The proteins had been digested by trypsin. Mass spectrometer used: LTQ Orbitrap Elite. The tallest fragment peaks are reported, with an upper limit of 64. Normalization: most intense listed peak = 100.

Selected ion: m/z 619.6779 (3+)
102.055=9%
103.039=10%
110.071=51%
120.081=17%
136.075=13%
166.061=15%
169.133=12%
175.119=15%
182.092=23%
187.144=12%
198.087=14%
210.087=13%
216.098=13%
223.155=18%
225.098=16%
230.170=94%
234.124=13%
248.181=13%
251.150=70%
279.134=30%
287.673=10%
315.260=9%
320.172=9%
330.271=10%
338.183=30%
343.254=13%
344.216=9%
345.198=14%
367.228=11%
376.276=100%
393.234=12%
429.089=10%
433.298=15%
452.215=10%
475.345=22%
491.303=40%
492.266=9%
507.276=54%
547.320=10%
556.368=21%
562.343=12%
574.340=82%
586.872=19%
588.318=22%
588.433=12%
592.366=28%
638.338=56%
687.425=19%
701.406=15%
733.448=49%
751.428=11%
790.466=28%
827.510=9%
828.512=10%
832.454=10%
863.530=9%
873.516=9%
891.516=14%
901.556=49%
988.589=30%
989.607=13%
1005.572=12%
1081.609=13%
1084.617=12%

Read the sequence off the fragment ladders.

The precursor at m/z 619.6779, charge 3+, has a neutral mass of 1856.012 Da.

y ladder, starting at 19.018 for water plus a proton, read from the C-terminus:
y1 376.276: +357.258 = K(+229.16)
y2 491.303: +115.027 = D
y3 638.338: +147.035 = M(+15.99)
y4 751.428: +113.090 = L/I
Delta (MH+ - last y): 1105.59 = a gap, not read here

b series, read from the N-terminus, starting from a proton (1.007):
b1 393.234: +392.227 = Y with the terminal +229.16
b2 507.276: +114.042 = N
b4 733.448: +226.172 = tentatively L/I + L/I
b5 790.466: +57.018 = G
b6 891.516: +101.050 = T

From b 891.516, y 751.428 and the neutral mass: 215.08 = a gap that fits N + T, or Q + S (order open)

Result: [TMT6plex]-YN{226.172}GT{215.08}LM[Oxidation]DK[TMT6plex], incomplete where a mass is shown. Read L as L or I.

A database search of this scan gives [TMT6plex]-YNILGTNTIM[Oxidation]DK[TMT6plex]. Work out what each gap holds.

The gap of 226.172 is IL, calculated 226.168.
The gap of 215.08 is NT, calculated 215.091.
Whole peptide: calculated 1856.012 Da, measured 1856.012.

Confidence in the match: 0.99
Matched peaks: 136.075 imm. Y, 230.170 tag ion, 376.276 y1, 393.234 b1, 491.303 y2, 507.276 b2, 574.340 y3-64, 592.366 a3, 638.338 y3, 687.425 y4-64, 733.448 b4, 751.428 y4, 790.466 b5, 891.516 b6